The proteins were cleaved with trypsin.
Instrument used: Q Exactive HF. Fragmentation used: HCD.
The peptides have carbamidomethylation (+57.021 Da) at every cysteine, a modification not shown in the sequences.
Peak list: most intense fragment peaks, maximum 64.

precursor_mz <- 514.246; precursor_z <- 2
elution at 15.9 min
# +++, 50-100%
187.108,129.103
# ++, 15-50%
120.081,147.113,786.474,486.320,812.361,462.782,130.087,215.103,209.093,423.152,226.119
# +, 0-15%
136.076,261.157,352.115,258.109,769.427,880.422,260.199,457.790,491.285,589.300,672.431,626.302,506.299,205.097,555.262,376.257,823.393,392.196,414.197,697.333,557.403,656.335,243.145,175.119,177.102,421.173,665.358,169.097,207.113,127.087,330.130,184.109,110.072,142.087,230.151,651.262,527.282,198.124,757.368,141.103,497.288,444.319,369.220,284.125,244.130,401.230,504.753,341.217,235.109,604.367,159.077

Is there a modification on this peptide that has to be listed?
No modifications to list.

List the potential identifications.
FGSFANEQK
Reliability: confident

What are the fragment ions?
  120.08 immonium F
  129.10 y1-H2O
  130.09 y1-NH3
  147.11 y1
  177.10 a2
  205.10 b2
  589.30 y5
  823.39 y7
  880.42 y8

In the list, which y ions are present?
y1, y5, y7 and y8.